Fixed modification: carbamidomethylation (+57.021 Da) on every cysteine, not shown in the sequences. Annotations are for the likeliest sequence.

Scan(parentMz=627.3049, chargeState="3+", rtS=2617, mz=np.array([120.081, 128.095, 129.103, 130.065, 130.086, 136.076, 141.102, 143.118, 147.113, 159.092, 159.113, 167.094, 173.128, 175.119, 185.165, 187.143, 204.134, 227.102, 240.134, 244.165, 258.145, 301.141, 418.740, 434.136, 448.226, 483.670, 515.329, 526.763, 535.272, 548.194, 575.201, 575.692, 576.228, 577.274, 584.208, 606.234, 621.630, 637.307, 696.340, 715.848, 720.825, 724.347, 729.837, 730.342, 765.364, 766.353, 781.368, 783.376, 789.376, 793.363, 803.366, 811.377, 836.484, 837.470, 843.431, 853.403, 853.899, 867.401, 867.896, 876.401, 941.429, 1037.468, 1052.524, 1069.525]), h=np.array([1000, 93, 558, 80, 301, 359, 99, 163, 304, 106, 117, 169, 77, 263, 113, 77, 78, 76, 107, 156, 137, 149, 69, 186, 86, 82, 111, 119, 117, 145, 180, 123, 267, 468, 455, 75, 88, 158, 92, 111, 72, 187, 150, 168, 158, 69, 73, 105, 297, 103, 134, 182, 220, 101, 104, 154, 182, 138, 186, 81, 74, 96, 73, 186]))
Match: unknown
Measured neutral mass: 1878.893 Da

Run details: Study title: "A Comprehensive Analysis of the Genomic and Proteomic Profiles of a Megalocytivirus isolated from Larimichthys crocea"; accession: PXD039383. Source species: Megalocytivirus sp. Protein cleavage by trypsin. Acquisition: HCD on Q Exactive HF.